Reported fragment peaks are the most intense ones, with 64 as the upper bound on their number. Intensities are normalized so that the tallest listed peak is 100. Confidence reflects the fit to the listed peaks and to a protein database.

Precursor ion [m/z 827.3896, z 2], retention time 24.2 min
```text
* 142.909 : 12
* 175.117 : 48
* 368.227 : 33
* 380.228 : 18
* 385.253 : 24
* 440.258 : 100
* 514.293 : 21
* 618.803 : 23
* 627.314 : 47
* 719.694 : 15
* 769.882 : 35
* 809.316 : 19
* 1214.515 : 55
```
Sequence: DAVDQSRPDTEPPAR, high, 90%
Mods: none
Elemental formula: C67H108N22O27
Mass error: -6.5 ppm
Bonds covered: 4 of 14
Protein: Nucleoside triphosphate pyrophosphohydrolase (mazG, A0A0K2G994)
Protein positions: 185-199
Organism: Nitrospira moscoviensis
Stretches of unproven order: A2-D4, Q5-E11, P12-A14
Ion assignments:
175.117 y1
440.258 y4
618.803 y11-NH3 2+
627.314 y11 2+
769.882 y14 2+
1214.515 b11

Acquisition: The sample material stems from Nitrospira moscoviensis. Conditions of this sample: run type: fraction series; strain: M-1; genome: NZ_CP011801.1; material: cells; medium: NOB mineral salts medium with nitrite; setting: membrane bioreactor, steady state; extract: soluble protein fraction, high pH reversed-phase fractionated; fraction: high pH fraction 1. Proteolysis was carried out with trypsin. Data were collected on Q Exactive.